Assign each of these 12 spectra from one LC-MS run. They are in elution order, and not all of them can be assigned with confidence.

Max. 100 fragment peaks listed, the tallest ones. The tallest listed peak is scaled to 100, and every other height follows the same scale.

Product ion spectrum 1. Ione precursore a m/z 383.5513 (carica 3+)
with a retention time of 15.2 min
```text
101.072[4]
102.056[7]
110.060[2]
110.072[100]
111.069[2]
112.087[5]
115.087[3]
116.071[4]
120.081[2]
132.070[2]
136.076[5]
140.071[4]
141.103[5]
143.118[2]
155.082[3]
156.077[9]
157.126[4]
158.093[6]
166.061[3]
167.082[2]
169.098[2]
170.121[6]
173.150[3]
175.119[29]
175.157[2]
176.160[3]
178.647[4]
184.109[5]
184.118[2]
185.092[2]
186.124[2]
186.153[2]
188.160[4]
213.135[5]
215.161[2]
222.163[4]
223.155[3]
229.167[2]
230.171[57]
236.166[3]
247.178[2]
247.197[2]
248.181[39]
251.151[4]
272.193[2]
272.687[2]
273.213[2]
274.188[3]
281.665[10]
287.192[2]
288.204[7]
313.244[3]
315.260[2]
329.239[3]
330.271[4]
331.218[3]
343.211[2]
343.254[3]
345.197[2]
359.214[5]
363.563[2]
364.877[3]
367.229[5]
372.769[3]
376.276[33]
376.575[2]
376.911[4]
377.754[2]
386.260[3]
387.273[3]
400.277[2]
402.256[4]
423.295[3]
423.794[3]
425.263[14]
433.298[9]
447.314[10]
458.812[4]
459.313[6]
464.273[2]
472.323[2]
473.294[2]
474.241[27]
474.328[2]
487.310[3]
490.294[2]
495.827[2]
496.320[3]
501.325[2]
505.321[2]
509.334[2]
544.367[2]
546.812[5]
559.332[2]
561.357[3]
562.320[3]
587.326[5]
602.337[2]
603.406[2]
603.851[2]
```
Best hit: [TMT6plex]-EDIHHLR
Confidence: 75%
Close rivals: other, probability 25%
Precursor neutral mass: 1147.632 Da
Labelled peaks:
  175.119 y1 +R
  288.204 y2 +L
  425.263 y3 +H
  213.135 y3^2
  562.320 y4 +H
  281.665 y4^2
  359.214 b1 +[TMT6plex]-E
  474.241 b2 +D
  587.326 b3 +I
  158.093 y1-NH3
  331.218 a1
  559.332 a3
  102.056 immonium E
  110.072 immonium H
  112.087 immonium R-NH3
  230.171 tag ion

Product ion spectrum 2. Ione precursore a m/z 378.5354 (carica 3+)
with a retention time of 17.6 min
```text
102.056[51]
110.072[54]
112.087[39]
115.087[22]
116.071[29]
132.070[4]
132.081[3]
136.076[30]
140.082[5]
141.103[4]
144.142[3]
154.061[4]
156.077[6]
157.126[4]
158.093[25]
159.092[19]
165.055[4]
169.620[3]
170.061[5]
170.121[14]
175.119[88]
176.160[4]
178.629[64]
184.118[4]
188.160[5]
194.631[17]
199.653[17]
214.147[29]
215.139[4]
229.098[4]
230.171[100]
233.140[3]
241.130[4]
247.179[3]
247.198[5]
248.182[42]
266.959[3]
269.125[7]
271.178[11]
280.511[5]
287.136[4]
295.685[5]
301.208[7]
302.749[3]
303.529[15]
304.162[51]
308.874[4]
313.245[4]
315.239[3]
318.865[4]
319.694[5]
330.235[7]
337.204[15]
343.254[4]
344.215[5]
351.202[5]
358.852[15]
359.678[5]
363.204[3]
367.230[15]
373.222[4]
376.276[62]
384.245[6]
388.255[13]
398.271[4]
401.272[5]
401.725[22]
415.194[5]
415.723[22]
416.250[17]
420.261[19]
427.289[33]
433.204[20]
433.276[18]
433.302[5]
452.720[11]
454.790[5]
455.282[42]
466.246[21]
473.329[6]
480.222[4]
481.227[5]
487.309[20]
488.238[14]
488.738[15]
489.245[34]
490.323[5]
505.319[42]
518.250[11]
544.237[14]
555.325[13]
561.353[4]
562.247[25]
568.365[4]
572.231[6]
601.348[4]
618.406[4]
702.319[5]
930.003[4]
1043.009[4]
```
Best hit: not identified
Precursor neutral mass: 1132.584 Da

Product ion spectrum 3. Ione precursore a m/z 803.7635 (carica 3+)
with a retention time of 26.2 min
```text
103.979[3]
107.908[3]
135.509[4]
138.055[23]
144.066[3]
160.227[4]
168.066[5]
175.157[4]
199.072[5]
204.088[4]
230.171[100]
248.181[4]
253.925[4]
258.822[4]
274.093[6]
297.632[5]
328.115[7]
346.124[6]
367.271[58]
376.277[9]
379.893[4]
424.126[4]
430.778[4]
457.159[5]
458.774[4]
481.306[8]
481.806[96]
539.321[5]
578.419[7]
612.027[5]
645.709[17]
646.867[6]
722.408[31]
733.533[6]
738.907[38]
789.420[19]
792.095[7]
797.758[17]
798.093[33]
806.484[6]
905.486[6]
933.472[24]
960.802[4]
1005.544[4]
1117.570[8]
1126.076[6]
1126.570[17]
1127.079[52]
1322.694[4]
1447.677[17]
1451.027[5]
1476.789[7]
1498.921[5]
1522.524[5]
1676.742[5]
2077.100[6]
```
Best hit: [Acetyl]-SDTETK[TMT6plex]PSSQDGGDK[TMT6plex]K[TMT6plex]
Confidence: 90%
Close rivals: none
Mods: acetylation on the N-terminus, a TMT 6/10/11-plex tag on K6, a TMT 6/10/11-plex tag on K15 and a TMT 6/10/11-plex tag on K16
Calculated monoisotopic mass: 2408.2639 Da
Explained intensity: 62%
Bond coverage: 8 of 15
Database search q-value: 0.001
Organism: Oreochromis niloticus
Precursor neutral mass: 2408.269 Da
Labelled peaks:
  376.277 y1 +K[TMT6plex]
  733.533 y2 +K[TMT6plex]
  367.271 y2^2
  481.806 y5^2 +GGD
  539.321 y6^2 +D
  646.867 y8^2 +SQ
  738.907 y10^2 +PS
  722.408 y14^3
  346.124 b3 +[Acetyl]-SDT
  933.472 b6 +ETK[TMT6plex]
  1117.570 b8 +PS
  1447.677 b11 +SQD
  1676.742 b14 +GGD
  328.115 b3-H2O
  457.159 b4-H2O
  797.758 precursor-H2O^3
  798.093 precursor-NH3^3
  230.171 tag ion

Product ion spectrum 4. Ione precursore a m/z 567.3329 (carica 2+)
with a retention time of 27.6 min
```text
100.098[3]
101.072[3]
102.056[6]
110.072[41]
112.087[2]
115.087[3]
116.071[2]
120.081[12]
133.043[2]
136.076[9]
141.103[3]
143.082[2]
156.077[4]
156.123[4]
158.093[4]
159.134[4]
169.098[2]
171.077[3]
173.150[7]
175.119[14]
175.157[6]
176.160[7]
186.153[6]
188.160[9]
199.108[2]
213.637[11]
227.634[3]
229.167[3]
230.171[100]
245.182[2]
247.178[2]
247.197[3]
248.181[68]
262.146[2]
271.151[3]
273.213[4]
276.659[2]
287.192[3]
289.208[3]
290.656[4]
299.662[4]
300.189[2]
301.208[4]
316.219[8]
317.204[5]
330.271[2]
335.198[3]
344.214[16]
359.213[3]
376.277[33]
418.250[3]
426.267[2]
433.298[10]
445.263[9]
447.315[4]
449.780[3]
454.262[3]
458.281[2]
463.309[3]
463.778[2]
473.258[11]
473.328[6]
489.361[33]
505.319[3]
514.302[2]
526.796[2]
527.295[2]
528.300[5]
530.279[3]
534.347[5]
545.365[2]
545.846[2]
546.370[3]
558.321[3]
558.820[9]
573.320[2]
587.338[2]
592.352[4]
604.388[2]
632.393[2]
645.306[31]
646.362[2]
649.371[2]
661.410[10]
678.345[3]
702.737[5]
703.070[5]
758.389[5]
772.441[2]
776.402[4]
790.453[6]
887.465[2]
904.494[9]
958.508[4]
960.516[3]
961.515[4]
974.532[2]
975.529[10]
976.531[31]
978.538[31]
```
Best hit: [TMT6plex]-GGADDLK[TMT6plex]
Confidence: 30%
Close rivals: other, probability 70%
Precursor neutral mass: 1132.651 Da
Labelled peaks:
  376.277 y1 +K[TMT6plex]
  489.361 y2 +L
  604.388 y3 +D
  790.453 y5 +AD
  287.192 b1 +[TMT6plex]-G
  344.214 b2 +G
  530.279 b4 +AD
  645.306 b5 +D
  758.389 b6 +L
  772.441 y5-H2O
  316.219 a2
  558.820 precursor-NH3^2
  230.171 tag ion

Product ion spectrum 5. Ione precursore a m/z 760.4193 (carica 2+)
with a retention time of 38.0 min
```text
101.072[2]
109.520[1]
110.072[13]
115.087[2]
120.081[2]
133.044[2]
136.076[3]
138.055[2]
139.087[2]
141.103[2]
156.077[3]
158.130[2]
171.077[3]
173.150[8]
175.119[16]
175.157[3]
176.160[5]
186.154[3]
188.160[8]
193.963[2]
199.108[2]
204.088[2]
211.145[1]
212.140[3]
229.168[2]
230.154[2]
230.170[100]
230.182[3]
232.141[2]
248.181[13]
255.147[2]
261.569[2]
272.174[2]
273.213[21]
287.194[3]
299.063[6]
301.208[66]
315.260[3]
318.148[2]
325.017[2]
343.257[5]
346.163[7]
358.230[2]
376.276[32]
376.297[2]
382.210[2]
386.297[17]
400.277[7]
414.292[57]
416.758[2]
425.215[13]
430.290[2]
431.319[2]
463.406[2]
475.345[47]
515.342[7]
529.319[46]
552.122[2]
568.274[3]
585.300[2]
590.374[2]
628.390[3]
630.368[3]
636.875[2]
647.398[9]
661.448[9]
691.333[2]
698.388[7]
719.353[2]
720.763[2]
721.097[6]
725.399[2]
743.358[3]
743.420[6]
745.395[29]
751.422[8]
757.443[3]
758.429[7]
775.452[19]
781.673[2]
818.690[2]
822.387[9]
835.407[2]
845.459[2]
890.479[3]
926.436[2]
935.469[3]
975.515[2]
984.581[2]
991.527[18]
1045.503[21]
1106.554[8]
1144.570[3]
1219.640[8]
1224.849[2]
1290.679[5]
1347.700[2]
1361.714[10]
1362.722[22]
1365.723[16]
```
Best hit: no peptide assigned
Precursor neutral mass: 1518.824 Da

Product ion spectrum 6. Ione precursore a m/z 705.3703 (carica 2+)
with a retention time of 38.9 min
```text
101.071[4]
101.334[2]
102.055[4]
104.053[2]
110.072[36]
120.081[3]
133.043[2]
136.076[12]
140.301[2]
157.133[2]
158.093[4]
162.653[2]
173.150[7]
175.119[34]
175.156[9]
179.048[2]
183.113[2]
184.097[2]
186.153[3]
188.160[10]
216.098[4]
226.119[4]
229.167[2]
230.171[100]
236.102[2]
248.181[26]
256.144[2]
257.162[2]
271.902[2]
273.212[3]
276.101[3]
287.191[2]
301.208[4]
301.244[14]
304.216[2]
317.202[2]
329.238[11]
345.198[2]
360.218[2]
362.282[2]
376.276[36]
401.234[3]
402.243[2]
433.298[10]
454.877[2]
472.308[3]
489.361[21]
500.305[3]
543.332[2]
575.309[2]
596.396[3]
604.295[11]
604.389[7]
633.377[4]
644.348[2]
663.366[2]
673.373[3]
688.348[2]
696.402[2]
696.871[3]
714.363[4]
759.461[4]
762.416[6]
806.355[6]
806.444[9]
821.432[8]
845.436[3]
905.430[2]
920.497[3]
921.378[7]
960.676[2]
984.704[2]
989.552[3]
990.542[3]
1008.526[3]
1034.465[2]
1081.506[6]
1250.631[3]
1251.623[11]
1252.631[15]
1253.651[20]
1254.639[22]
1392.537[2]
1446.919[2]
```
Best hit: [TMT6plex]-VC[Carbamidomethyl]DSDDLK[TMT6plex]
Confidence: 65%
Close rivals: other, probability 35%
Precursor neutral mass: 1408.726 Da
Labelled peaks:
  376.276 y1 +K[TMT6plex]
  489.361 y2 +L
  604.389 y3 +D
  806.444 y5 +SD
  1081.506 y7 +C[Carbamidomethyl]D
  329.238 b1 +[TMT6plex]-V
  604.295 b3 +C[Carbamidomethyl]D
  806.355 b5 +SD
  921.378 b6 +D
  1034.465 b7 +L
  301.244 a1
  133.043 immonium C(cam)
  230.171 tag ion

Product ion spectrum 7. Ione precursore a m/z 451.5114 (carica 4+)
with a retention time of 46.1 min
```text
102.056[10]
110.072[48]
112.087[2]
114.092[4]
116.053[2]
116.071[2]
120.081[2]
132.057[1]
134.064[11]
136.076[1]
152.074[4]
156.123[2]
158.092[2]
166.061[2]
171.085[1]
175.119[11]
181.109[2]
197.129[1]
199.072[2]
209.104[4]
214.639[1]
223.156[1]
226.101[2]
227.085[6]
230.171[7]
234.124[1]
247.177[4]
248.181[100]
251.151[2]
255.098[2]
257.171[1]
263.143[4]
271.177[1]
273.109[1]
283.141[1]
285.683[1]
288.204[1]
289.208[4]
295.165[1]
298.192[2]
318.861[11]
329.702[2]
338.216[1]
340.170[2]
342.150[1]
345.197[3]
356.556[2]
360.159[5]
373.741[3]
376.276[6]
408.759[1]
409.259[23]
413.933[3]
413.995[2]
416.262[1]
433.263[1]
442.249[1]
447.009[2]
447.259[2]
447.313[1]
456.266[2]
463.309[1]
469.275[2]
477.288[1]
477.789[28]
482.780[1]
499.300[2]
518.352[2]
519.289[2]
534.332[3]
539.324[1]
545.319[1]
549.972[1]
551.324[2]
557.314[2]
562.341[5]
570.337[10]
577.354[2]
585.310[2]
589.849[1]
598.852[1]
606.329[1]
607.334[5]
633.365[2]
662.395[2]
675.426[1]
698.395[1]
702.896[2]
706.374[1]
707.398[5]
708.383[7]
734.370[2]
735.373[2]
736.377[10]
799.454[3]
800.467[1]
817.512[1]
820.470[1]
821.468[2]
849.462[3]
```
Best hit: not identified
Precursor neutral mass: 1802.016 Da

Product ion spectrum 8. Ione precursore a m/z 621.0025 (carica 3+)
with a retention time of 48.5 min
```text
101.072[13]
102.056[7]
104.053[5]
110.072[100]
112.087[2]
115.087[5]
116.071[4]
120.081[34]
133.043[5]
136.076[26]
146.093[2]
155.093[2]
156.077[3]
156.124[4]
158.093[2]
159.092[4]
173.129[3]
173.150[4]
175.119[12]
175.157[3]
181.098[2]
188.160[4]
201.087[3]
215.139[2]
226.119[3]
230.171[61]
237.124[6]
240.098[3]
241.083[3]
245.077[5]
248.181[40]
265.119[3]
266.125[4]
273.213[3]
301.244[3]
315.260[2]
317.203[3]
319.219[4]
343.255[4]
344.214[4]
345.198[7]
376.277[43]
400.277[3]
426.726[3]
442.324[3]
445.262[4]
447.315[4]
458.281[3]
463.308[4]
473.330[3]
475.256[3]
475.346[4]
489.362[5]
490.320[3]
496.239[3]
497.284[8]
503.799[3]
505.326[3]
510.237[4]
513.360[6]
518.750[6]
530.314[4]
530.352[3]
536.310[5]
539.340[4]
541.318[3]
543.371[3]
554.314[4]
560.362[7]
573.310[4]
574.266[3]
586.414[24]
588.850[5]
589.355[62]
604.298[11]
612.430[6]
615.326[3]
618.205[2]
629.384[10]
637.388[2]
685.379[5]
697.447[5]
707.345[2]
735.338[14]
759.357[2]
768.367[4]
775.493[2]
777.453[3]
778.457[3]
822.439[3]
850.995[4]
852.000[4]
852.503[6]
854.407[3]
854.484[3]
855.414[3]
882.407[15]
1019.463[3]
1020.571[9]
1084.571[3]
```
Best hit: [TMT6plex]-NMEMFHQQPLK[TMT6plex]
Confidence: 99%
Close rivals: none
Mods: a TMT 6/10/11-plex tag on the N-terminus and a TMT 6/10/11-plex tag on K11
Calculated monoisotopic mass: 1859.9792 Da
Explained intensity: 46%
Bond coverage: 10 of 10
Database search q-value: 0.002
Organism: Oreochromis niloticus
Precursor neutral mass: 1859.986 Da
Labelled peaks:
  376.277 y1 +K[TMT6plex]
  489.362 y2 +L
  586.414 y3 +P
  344.214 b1 +[TMT6plex]-N
  475.256 b2 +M
  604.298 b3 +E
  735.338 b4 +M
  882.407 b5 +F
  1019.463 b6 +H
  510.237 b6^2
  574.266 b7^2 +Q
  697.447 y4-NH3
  707.345 a4
  854.407 a5
  615.326 precursor-NH3^3
  101.072 immonium Q
  102.056 immonium E
  104.053 immonium M
  110.072 immonium H
  120.081 immonium F
  230.171 tag ion
  855.414 a5 M+1

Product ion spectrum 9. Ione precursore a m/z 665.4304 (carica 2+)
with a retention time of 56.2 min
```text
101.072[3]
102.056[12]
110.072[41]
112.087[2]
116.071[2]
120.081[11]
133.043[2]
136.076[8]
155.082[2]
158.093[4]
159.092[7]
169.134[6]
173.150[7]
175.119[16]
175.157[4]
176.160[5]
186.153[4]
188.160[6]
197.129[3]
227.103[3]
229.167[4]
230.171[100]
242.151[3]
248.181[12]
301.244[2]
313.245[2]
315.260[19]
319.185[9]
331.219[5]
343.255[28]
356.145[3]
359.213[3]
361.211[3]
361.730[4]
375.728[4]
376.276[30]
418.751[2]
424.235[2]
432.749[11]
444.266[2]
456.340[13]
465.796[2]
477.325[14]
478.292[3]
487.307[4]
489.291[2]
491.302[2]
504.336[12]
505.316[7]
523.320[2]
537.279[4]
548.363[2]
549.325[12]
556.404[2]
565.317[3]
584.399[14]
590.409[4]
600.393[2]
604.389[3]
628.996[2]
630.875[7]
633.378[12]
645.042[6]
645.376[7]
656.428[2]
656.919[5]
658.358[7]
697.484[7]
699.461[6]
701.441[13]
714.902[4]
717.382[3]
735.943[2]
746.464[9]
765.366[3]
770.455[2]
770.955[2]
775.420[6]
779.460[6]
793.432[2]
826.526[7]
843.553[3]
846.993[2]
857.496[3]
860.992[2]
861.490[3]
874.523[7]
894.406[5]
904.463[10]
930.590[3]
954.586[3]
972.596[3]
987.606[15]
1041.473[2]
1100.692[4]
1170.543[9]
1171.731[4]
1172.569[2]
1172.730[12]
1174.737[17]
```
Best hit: [TMT6plex]-ILQLEQK[TMT6plex]
Confidence: 90%
Close rivals: none
Mods: a TMT 6/10/11-plex tag on the N-terminus and a TMT 6/10/11-plex tag on K7
Calculated monoisotopic mass: 1328.8433 Da
Explained intensity: 42%
Bond coverage: 6 of 6
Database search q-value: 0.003
Organism: Oreochromis niloticus
Precursor neutral mass: 1328.846 Da
Labelled peaks:
  376.276 y1 +K[TMT6plex]
  504.336 y2 +Q
  633.378 y3 +E
  746.464 y4 +L
  874.523 y5 +Q
  987.606 y6 +L
  343.255 b1 +[TMT6plex]-I
  456.340 b2 +L
  584.399 b3 +Q
  697.484 b4 +L
  826.526 b5 +E
  954.586 b6 +Q
  487.307 y2-NH3
  857.496 y5-NH3
  315.260 a1
  556.404 a3
  656.428 precursor-H2O^2
  656.919 precursor-NH3^2
  101.072 immonium Q
  102.056 immonium E
  230.171 tag ion

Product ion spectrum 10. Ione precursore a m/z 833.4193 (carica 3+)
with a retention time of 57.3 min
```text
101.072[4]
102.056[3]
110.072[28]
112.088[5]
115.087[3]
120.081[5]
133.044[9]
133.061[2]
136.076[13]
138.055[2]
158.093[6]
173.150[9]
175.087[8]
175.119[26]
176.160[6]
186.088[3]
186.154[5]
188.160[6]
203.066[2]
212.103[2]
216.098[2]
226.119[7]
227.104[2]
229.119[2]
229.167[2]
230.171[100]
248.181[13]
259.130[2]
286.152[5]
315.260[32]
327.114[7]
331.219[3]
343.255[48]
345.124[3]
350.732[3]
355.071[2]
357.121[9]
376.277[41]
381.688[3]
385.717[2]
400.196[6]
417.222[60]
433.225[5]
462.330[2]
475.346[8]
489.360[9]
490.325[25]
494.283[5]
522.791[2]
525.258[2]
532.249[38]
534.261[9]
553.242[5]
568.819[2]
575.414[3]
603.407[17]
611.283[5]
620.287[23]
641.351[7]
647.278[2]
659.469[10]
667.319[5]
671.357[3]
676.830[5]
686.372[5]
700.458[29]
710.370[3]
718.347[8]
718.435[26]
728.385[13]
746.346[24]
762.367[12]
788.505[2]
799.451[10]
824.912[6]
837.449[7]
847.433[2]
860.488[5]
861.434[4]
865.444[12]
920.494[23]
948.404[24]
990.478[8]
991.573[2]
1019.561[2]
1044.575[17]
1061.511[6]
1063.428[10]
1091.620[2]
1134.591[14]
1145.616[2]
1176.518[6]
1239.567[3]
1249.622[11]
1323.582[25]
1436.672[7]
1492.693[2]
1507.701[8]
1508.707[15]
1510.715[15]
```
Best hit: no peptide assigned
Precursor neutral mass: 2497.236 Da
Part of the spectrum fits: [TMT6plex]-SVEGC[Carbamidomethyl]VEASQGATSDEGLLK[TMT6plex], charge 3, m/z 832.43; its peaks: y1 376.277, y2 489.360, y4 659.469, b5 762.367, y5 788.505, b6 861.434, b7 990.478, b8 1061.511, y8 1091.620

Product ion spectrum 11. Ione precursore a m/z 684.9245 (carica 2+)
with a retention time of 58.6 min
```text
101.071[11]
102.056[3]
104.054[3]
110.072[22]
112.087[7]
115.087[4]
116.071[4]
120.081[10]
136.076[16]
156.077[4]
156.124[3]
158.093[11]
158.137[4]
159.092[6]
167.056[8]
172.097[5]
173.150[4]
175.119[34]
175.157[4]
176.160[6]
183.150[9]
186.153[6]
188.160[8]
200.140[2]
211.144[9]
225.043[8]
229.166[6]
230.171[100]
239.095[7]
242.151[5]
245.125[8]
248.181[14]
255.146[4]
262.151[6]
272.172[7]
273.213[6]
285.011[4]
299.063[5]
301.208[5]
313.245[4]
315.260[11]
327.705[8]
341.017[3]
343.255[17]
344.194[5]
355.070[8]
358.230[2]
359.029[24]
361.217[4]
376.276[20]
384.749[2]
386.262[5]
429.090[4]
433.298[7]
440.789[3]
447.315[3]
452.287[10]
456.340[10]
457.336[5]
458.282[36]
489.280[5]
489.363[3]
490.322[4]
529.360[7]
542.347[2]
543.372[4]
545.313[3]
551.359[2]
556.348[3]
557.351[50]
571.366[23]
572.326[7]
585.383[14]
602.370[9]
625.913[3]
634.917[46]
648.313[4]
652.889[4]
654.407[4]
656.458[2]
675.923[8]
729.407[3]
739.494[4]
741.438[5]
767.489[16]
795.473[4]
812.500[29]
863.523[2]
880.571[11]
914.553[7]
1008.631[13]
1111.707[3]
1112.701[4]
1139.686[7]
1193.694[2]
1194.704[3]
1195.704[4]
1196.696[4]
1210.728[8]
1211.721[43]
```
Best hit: no peptide assigned
Precursor neutral mass: 1367.834 Da

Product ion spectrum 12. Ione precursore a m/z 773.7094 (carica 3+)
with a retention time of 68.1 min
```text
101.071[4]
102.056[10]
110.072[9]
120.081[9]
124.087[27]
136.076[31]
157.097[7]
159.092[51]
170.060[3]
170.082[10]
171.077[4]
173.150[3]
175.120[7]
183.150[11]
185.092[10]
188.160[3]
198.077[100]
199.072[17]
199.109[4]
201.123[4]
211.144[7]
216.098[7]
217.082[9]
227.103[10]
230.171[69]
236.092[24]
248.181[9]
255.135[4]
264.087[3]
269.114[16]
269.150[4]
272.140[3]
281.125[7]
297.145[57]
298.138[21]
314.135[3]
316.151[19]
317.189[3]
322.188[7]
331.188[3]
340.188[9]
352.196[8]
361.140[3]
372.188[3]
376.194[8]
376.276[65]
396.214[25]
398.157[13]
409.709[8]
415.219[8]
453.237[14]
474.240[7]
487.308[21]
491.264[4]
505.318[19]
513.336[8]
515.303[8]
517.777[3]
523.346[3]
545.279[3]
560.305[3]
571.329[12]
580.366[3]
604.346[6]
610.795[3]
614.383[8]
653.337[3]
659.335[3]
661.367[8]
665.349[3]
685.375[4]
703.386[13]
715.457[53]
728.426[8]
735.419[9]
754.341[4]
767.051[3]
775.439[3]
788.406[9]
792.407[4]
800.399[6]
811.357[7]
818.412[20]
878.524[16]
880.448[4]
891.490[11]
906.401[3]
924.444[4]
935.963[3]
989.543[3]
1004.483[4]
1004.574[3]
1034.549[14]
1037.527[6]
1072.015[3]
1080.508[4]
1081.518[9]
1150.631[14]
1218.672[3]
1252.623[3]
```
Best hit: none found
Precursor neutral mass: 2318.106 Da

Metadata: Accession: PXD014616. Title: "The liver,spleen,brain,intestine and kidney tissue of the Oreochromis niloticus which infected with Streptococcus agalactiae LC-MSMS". Source species: Oreochromis niloticus niloticus. The proteins were cleaved with trypsin. Run on Q Exactive, fragmented with HCD.